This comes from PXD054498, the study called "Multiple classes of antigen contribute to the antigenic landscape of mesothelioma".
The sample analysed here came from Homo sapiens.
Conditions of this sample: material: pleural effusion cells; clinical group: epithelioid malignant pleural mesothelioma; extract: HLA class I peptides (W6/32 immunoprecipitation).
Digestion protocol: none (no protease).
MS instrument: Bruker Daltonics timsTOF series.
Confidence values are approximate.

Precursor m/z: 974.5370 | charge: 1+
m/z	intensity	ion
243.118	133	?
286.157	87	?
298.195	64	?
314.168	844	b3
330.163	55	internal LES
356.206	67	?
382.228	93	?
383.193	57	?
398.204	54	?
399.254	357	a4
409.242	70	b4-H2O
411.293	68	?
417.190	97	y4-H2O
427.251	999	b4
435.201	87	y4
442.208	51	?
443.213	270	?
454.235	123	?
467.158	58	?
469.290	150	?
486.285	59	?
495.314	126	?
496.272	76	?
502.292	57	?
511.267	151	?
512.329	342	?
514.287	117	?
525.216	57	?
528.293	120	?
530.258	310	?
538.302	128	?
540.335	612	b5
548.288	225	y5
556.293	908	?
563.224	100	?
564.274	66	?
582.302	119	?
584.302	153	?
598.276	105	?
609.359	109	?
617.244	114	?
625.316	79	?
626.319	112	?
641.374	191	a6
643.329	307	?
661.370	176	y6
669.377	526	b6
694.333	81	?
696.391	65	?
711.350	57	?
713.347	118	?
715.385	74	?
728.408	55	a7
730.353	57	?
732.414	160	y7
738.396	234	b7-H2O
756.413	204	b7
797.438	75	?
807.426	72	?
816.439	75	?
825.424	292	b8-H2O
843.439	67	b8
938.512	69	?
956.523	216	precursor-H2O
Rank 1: IEALLESSL
Chance of being right: 0.99
PTMs: none | Theoretical neutral mass: 973.5332 Da | Precursor error: -3.5 ppm | Bond coverage: 7 of 8 | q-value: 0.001 | Species: Homo sapiens | Observed mass: 973.530 Da | Stretches of unproven order: I1-E2